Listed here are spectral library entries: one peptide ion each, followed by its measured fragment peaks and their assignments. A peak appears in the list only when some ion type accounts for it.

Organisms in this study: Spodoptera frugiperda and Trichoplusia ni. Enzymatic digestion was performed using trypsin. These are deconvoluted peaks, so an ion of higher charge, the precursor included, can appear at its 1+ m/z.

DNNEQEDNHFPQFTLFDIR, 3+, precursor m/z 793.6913
[110.072:21] (imm. H)
[120.081:50] (imm. F)
[175.119:33] (y1+)
[201.123:11] (internal DI-CO)
[202.082:5] (a2+)
[212.066:9] (b2-H2O+)
[213.050:8] (b2-NH3+)
[226.082:6] (internal NE-H2O)
[226.119:10] (internal PQ)
[229.119:6] (internal DI)
[230.077:24] (b2+)
[244.092:9] (internal NE)
[285.134:6] (internal HF)
[288.203:100] (y2+)
[327.093:9] (b3-NH3+)
[344.122:5] (b3+)
[367.136:5] (internal DNH)
[399.178:5] (internal NHF)
[403.231:5] (y3+)
[473.163:5] (b4+)
[550.297:6] (y4+)
[663.382:6] (y5+)
[764.431:16] (y6+)
[911.500:18] (y7+)
[1136.609:91] (y9+)
[1283.682:22] (y10+)
Confidence: 0.99